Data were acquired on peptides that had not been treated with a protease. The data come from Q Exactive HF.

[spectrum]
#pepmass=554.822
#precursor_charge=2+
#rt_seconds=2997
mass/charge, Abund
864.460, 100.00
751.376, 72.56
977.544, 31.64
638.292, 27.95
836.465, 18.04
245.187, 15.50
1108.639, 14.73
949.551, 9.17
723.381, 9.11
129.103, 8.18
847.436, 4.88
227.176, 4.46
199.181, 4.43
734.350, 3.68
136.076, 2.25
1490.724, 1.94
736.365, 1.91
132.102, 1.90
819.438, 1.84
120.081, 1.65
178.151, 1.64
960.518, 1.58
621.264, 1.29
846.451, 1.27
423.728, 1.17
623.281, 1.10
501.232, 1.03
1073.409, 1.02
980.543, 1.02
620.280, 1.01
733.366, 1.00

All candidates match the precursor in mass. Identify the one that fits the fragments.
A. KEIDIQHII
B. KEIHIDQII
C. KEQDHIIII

C.

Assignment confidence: 99%
Fragment ions: 132.102 -> y1, 245.187 -> y2, 980.543 -> y8, 501.232 -> b4, 638.292 -> b5, 751.376 -> b6, 864.460 -> b7, 977.544 -> b8, 227.176 -> y2-H2O, 620.280 -> b5-H2O, 621.264 -> b5-NH3, 733.366 -> b6-H2O, 734.350 -> b6-NH3, 846.451 -> b7-H2O, 847.436 -> b7-NH3, 423.728 -> b7-H2O 2+, 960.518 -> b8-NH3, 723.381 -> a6, 836.465 -> a7, 949.551 -> a8, 1108.639 -> parent